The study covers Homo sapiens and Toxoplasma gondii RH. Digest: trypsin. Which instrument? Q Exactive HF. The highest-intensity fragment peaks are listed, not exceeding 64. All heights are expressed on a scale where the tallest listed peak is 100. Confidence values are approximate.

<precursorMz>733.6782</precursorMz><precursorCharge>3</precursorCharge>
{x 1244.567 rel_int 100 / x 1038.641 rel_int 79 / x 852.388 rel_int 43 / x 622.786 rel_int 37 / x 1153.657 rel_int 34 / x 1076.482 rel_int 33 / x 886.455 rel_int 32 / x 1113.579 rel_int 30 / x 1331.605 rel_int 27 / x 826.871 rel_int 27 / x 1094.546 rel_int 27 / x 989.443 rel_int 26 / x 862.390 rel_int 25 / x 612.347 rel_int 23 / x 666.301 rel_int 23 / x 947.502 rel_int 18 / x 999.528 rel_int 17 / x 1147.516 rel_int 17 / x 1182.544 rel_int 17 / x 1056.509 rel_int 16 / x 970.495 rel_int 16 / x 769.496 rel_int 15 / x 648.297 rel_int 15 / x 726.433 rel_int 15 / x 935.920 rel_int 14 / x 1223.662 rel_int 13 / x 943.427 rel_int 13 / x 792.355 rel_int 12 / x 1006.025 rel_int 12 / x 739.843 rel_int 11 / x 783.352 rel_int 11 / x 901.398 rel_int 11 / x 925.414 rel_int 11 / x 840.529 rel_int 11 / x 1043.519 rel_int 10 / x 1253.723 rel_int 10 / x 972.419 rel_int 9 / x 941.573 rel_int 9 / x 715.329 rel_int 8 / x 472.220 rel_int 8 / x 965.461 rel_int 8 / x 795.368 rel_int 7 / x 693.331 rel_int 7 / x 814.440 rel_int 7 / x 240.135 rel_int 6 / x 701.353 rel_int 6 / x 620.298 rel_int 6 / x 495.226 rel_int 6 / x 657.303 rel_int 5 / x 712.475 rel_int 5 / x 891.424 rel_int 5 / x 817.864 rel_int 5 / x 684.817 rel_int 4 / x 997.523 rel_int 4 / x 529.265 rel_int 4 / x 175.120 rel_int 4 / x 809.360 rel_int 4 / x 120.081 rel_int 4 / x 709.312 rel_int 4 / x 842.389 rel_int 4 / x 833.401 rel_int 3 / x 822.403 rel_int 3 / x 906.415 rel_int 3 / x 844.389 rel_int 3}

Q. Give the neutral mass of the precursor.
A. Subtract 1.00728 from the m/z and multiply the result by 3: 2198.013 Da.

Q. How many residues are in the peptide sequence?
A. 21 residues.

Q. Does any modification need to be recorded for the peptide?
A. No, none.

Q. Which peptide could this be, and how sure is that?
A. VSAAFASSFSPASHGFSEQER (firm)

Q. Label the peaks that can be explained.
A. 175.120 = y1 | 648.297 = y5 | 795.368 = y6 | 852.388 = y7 | 989.443 = y8 | 495.226 = y8²⁺ | 1076.482 = y9 | 1147.516 = y10 | 1244.567 = y11 | 622.786 = y11²⁺ | 1331.605 = y12 | 666.301 = y12²⁺ | 739.843 = y13²⁺ | 783.352 = y14²⁺ | 826.871 = y15²⁺ | 862.390 = y16²⁺ | 935.920 = y17²⁺ | 972.419 = y8-NH3 | 657.303 = y12-H2O²⁺ | 817.864 = y15-H2O²⁺ | 240.135 = b3-H2O | 120.081 = Imm-F
Apparently also in the isolation window: NAAGEADGEKVDPTAGPLLLTR (3+, m/z 732.38): 712.475 = y6 | 769.496 = y7 | 840.529 = y8 | 1153.657 = y11